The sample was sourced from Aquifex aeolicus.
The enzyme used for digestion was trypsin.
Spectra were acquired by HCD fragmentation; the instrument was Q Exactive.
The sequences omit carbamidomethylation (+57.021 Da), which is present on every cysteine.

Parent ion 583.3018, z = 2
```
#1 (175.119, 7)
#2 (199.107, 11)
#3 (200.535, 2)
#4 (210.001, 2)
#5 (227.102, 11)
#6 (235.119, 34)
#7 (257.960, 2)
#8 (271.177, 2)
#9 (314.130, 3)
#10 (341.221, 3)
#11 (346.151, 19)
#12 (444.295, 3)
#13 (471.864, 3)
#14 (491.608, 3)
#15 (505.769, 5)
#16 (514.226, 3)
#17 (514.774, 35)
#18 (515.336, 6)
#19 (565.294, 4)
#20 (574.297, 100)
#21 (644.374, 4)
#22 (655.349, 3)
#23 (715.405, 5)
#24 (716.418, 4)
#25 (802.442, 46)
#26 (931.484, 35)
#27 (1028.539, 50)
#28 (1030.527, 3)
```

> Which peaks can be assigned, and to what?
ion	m/z
y1	175.119
int. PE-28	199.107
int. PE	227.102
b2	235.119
y2-17	271.177
int. AGVI	341.221
b3-18	346.151
y4	444.295
y10-18^2	505.769
y10^2	514.774
y5	515.336
prec-18^2	574.297
y6	644.374
y7	715.405
y8	802.442
y9	931.484
y10	1028.539

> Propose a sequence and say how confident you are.
HPESAEAGVIR
Match confidence: 0.99

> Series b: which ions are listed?
b2.